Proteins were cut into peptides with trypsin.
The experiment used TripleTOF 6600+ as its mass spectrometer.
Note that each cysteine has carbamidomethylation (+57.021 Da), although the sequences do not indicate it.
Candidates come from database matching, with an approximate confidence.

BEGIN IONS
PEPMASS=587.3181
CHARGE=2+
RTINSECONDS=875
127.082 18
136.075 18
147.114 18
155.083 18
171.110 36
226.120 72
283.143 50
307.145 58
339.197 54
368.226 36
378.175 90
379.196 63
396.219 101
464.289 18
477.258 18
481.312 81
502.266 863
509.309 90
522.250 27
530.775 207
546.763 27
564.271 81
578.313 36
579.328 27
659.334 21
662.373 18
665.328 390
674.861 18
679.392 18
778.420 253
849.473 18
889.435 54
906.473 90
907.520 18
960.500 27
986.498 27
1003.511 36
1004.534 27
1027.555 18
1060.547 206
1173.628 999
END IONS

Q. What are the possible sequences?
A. IGPQITSVACK
Chance of being right: 0.99

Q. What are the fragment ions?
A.
- y1, 147.11
- y2, 307.15
- y3, 378.18
- y4, 477.26
- y5, 564.27
- y6, 665.33
- y7, 778.42
- y8, 906.47
- y9, 1003.51
- y9^2, 502.27
- y10, 1060.55
- y10^2, 530.78
- b2, 171.11
- b4, 396.22
- b5, 509.31
- y8-NH3, 889.44
- y9-NH3, 986.50
- b4-NH3, 379.20
- b9-H2O, 849.47
- a4, 368.23
- a5, 481.31
- precursor-H2O^2, 578.31
- precursor, 1173.63
- int(GP), 155.08
- int(PQ), 226.12
- int(GPQ), 283.14

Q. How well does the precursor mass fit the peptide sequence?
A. Calc. m/z 587.3184, error -0.6 ppm.

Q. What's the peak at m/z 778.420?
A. m/z 778.420 is assigned as y7, that is, the last 7 residues (ITSVACK), charge 1+.